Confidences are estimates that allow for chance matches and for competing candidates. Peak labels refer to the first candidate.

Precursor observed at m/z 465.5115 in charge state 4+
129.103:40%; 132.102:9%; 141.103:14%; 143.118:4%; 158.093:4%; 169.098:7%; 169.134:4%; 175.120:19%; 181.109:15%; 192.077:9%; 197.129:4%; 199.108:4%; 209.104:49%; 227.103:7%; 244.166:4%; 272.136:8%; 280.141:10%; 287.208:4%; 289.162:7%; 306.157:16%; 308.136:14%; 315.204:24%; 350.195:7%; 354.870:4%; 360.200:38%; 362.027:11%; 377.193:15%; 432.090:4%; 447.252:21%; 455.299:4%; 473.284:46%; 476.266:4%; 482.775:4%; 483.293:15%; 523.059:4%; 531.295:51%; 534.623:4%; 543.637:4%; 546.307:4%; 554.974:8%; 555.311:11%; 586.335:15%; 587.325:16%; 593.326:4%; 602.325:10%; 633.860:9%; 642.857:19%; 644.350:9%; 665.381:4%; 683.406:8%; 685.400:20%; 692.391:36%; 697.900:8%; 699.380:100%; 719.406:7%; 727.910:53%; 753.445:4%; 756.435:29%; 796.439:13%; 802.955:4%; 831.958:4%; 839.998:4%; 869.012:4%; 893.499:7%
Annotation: {"y1": 175.120, "y2": 289.162, "y3": 360.200, "y4": 473.284, "y5": 602.325, "y6": 699.380, "y6^2": 350.195, "y10^2": 593.326, "y11^2": 642.857, "y12^2": 692.391, "y13^2": 727.910, "y14^2": 796.439, "y14^3": 531.295, "y15^2": 831.958, "y15^3": 554.974, "y16^3": 587.325, "b2": 197.129, "b5": 476.266, "y1-NH3": 158.093, "y2-NH3": 272.136, "a2": 169.134, "int. PA-CO": 141.103, "int. PA": 169.098, "int. AH-CO": 181.109, "int. PE-CO": 199.108, "int. AH": 209.104, "int. PE": 227.103, "int. AHA": 280.141, "int. PAH": 306.157, "int. PAHA": 377.193, "y15^3 M+1": 555.311}
Ranking: {"VPAHAVVSRKDPELANR": "confident, 99%"}
PTMs: none | Molecular formula: C80H135N27O24 | Monoisotopic mass: 1858.0173 Da | Precursor mass error: -0.2 ppm | Matched intensity: 66%

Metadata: The sample material stems from Salmo salar. Recorded for this sample: material: skin mucus; time: 7 weeks of feeding. Enzyme used for proteolysis: trypsin. The spectra come from Q Exactive, and fragmentation was by HCD.